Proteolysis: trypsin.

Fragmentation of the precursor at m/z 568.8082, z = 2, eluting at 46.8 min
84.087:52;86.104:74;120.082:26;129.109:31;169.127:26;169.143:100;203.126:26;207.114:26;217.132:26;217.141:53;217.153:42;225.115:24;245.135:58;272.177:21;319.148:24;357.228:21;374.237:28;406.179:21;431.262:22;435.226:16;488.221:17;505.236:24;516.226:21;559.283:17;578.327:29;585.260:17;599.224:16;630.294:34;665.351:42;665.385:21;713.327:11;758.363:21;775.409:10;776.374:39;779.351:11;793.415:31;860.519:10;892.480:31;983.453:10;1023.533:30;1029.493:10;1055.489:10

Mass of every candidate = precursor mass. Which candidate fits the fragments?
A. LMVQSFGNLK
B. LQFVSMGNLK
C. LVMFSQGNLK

LMVQSFGNLK, listed as A. Matched b and y fragment ions: 9 for A, 3 for B and 4 for C.

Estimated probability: 99%
Peak identities: 374.237 -> y3; 431.262 -> y4; 578.327 -> y5; 665.351 -> y6; 793.415 -> y7; 892.480 -> y8; 1023.533 -> y9; 245.135 -> b2; 559.283 -> b5; 775.409 -> y7-H2O; 776.374 -> y7-NH3; 217.141 -> a2; 120.082 -> imm(F)